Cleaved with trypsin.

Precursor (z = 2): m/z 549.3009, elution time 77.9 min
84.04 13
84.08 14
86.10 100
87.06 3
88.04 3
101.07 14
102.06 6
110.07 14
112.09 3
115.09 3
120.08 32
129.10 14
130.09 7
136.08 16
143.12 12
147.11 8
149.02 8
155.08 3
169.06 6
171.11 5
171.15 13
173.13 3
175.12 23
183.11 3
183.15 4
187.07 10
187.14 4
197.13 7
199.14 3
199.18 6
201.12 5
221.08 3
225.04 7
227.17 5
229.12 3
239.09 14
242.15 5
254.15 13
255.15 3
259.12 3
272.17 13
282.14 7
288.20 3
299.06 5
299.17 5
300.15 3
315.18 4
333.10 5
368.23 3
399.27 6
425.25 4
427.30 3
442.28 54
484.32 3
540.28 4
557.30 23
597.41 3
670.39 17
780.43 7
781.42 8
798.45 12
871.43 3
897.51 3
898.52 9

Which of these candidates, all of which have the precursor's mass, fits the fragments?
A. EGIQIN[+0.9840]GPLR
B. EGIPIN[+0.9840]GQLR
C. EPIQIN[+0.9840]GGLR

The answer is A. For the b and y ions, the match counts are 8 for A, 5 for B and 2 for C.

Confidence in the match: firm
Fragment matches: 175.12 is y1 | 288.20 is y2 | 442.28 is y4 | 557.30 is y5 | 670.39 is y6 | 798.45 is y7 | 187.07 is b2 | 300.15 is b3 | 368.23 is y3-NH3 | 425.25 is y4-NH3 | 540.28 is y5-NH3 | 781.42 is y7-NH3 | 169.06 is b2-H2O | 282.14 is b3-H2O | 102.06 is a1 | 143.12 is internal GI-CO | 155.08 is internal GP | 171.11 is internal GI | 201.12 is internal IN[+0.9840]-CO | 229.12 is internal IN[+0.9840] | 242.15 is internal IQ | 299.17 is internal GIQ | 84.04 is imm. E-H2O | 86.10 is imm. L/I | 101.07 is imm. Q | 112.09 is imm. R-NH3